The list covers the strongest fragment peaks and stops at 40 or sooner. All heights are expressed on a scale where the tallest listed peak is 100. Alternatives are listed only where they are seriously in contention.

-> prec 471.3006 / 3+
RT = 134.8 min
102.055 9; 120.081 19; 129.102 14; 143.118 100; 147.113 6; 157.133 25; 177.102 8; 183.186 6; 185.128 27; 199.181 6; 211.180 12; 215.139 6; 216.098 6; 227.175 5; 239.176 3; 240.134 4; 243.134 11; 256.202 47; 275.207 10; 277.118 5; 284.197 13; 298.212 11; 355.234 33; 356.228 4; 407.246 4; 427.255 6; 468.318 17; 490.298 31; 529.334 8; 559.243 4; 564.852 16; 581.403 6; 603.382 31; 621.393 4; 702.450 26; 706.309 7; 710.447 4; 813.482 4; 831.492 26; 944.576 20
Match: [+57.0215]-LIALLEVLSQKK [fairly high, 90%]
Mods: carbamidomethylation on the N-terminus | Calculated mass: 1410.8810 Da | Mass error: -0.7 ppm | Share of listed intensity explained: 88% | Source protein: Filamin-A (Flna, Q8BTM8) | Organism: Mus musculus | Order taken from the database: S9-Q10
Marked peaks:
102.055 9 [Imm-E]; 120.081 19 [n/a]; 129.102 14 [y1-H2O]; 143.118 100 [a1]; 147.113 6 [y1]; 157.133 25 [int. IA-CO]; 177.102 8 [n/a]; 183.186 6 [n/a]; 185.128 27 [int. IA]; 199.181 6 [int. LL-CO]; 211.180 12 [n/a]; 215.139 6 [int. LE-CO]; 216.098 6 [int. SQ]; 227.175 5 [int. LL]; 239.176 3 [n/a]; 240.134 4 [n/a]; 243.134 11 [int. LE]; 256.202 47 [a2]; 275.207 10 [y2]; 277.118 5 [n/a]; 284.197 13 [b2]; 298.212 11 [int. IAL]; 355.234 33 [b3]; 356.228 4 [n/a]; 407.246 4 [y7-H2O^2]; 427.255 6 [int. ALLE]; 468.318 17 [b4]; 490.298 31 [y4]; 529.334 8 [y9^2]; 559.243 4 [n/a]; 564.852 16 [y10^2]; 581.403 6 [b5]; 603.382 31 [y5]; 621.393 4 [y11^2]; 702.450 26 [y6]; 706.309 7 [n/a]; 710.447 4 [b6]; 813.482 4 [y7-H2O]; 831.492 26 [y7]; 944.576 20 [y8]

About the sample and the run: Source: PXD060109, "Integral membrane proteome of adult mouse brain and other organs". Organism of origin: Mus musculus. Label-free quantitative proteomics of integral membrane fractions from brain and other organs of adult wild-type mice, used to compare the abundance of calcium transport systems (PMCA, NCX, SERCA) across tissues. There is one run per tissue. Sample details: genotype: wild type; material: bladder; extract: integral membrane fraction (carbonate-extracted); time: adult. Proteins were subjected to digestion with trypsin.